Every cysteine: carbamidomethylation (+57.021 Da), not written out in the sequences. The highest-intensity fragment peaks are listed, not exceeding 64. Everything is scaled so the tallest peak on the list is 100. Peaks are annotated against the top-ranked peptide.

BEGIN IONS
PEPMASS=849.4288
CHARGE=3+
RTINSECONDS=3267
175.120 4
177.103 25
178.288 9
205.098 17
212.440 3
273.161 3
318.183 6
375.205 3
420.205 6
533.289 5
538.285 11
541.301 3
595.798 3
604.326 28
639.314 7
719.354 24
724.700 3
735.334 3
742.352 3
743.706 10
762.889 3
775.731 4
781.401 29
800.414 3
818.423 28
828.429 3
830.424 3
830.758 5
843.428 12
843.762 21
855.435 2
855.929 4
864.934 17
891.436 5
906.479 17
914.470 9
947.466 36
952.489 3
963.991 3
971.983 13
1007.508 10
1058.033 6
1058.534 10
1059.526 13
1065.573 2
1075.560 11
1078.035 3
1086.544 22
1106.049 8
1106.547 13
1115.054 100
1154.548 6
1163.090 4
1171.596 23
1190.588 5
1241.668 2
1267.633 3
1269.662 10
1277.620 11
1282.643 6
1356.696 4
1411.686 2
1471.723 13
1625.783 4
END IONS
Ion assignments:
y1 +R	175.120
y3 +MN	420.205
y4 +I	533.289
y5 +A	604.326
y6 +D	719.354
y7 +V	818.423
y8 +E	947.466
y9 +K	1075.560
y9²⁺	538.285
y10 +D	1190.588
y10²⁺	595.798
y11 +S	1277.620
y11²⁺	639.314
y15²⁺	828.429
y16²⁺ +R	906.479
y17²⁺ +D	963.991
y19²⁺ +TS	1058.033
y20²⁺ +G	1086.544
y21²⁺ +G	1115.054
y21³⁺	743.706
y22²⁺ +I	1171.596
y22³⁺	781.401
y23³⁺ +F	830.424
b2 +GF	205.098
b3 +I	318.183
b4 +G	375.205
b8	735.334
b9 +R	891.436
b11 +PA	1059.526
b13 +PI	1269.662
b14 +S	1356.696
b15 +D	1471.723
b16²⁺ +K	800.414
b17²⁺ +E	864.934
b18²⁺ +V	914.470
b19²⁺ +D	971.983
b20²⁺ +A	1007.508
y9-NH3	1058.534
y20-NH3²⁺	1078.035
y21-H2O²⁺	1106.049
y21-NH3²⁺	1106.547
y22-NH3²⁺	1163.090
b17-H2O²⁺	855.929
a2	177.103
a13	1241.668
p-H2O³⁺	843.428
p-NH3³⁺	843.762
internal PISDK	541.301
y23³⁺+i	830.758
Proposed peptides:
- GFIGGTSDRPAPISDKEVDAIMNR (99%)
Modified residues: none
Formula: C108H176N32O37S
Calculated monoisotopic mass: 2545.2595 Da
Precursor error: +2.0 ppm
Matched intensity: 92%
Bonds covered: 19 of 23
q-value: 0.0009
Measured neutral mass: 2545.265 Da
Peptide ends: one end was not made by the enzyme
Residues whose order the peaks leave open: T6-S7, P10-A11, P12-I13, M22-N23

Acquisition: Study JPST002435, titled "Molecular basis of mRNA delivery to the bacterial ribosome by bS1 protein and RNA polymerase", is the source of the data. The biological material was derived from Escherichia coli. Sample details: fraction: peptide SEC fraction 7. The digest was prepared with trypsin. The instrument was Orbitrap Fusion Lumos, and the fragmentation method was HCD.